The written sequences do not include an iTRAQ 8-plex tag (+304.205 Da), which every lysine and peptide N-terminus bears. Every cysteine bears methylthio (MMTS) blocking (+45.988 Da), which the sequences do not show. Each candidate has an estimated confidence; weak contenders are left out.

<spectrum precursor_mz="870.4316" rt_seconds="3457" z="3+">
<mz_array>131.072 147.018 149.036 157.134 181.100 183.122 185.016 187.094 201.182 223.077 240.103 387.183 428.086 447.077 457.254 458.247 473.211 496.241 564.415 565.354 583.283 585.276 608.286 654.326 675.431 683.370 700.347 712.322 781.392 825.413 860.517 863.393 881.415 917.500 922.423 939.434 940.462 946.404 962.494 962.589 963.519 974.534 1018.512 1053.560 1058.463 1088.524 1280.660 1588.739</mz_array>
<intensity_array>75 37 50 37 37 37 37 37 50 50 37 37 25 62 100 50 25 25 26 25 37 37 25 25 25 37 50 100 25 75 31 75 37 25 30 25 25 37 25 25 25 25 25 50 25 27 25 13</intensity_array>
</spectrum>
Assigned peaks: 583.283 = y5 | 712.322 = y6 | 825.413 = y7 | 939.434 = y8 | 1280.660 = y11 | 1058.463 = b7 | 922.423 = y8-NH3
Best hit: SSM(ox)GM(ox)DISAIDLINIESFSSR, high
Modified residues: oxidation on M3 and oxidation on M5
Calculated monoisotopic mass: 2608.2667 Da
Mass error: +2.4 ppm
Cleavages seen: 6 of 20
Protein match: Nucleolar protein 56 (NOP56, O00567)
Location: 250-270
Precursor neutral mass: 2608.273 Da

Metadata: Sample origin: Homo sapiens. Protease used: trypsin. Instrument of acquisition: TripleTOF 5600.